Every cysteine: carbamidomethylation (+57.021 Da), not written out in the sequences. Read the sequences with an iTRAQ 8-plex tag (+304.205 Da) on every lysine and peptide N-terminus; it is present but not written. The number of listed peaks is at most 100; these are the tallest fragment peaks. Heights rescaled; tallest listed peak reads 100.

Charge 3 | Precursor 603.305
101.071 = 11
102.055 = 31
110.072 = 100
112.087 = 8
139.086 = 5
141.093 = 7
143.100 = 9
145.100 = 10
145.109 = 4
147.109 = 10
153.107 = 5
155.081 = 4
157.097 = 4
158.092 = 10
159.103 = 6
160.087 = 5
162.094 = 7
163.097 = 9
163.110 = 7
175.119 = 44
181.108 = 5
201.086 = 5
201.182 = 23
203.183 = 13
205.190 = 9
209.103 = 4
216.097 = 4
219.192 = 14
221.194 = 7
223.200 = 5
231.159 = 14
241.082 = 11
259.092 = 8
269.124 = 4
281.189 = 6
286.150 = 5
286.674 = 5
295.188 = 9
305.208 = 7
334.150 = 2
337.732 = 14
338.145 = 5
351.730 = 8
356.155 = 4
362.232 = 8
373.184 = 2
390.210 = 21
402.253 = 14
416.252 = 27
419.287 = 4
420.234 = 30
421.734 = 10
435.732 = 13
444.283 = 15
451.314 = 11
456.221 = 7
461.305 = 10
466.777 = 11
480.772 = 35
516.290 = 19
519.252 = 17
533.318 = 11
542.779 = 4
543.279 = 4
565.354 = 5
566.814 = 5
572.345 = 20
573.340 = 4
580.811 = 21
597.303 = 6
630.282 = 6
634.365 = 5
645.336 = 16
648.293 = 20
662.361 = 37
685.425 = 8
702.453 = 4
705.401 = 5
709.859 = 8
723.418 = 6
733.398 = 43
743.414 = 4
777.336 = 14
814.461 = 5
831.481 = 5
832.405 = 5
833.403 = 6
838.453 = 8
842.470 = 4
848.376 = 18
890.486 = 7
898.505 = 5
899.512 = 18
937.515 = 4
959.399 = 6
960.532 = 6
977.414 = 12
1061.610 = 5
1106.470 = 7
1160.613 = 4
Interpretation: RQLEEAEEESQR
Chance of being right: 99%
Modifications: only the fixed ones
Elemental formula: C66[13C]7H122N23[15N]O29
Share of listed intensity explained: 41%
From protein: Myosin-11 (MYH11, P35749)
Protein positions: 1884-1895
Stretches of unproven order: S10-Q11
Peak labels: 101.071 imm Q; 102.055 imm E; 112.087 imm R-NH3; 158.092 y(1)-NH3; 175.119 y(1); 231.159 b(1)++; 286.150 y(2)-NH3; 286.674 b(2)-NH3++; 295.188 b(2)++; 351.730 b(3)++; 373.184 y(3)-NH3; 390.210 y(3); 416.252 b(4)++; 461.305 b(1); 480.772 b(5)++; 516.290 b(6)++; 519.252 y(4); 572.345 b(2)-NH3; 580.811 b(7)++; 597.303 parent-H2O+++; 630.282 y(5)-H2O; 645.336 b(8)++; 648.293 y(5); 685.425 b(3)-NH3; 702.453 b(3); 709.859 b(9)++; 777.336 y(6); 814.461 b(4)-NH3; 848.376 y(7); 959.399 y(8)-H2O; 960.532 b(5); 977.414 y(8); 1106.470 y(9); 1160.613 b(7)

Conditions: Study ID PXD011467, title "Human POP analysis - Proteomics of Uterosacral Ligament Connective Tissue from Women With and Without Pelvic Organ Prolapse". The origin of the sample is Homo sapiens. The study looks for proteins that differ in uterosacral ligament connective tissue between women with pelvic organ prolapse and control women. Tissue from four prolapse patients and four controls was labelled with iTRAQ, and the labelled samples were pooled and analysed together; candidates were checked by western blot. Recorded for this sample: material: uterosacral ligament connective tissue. The peptides result from digestion with trypsin. The mass spectrometer was Q Exactive.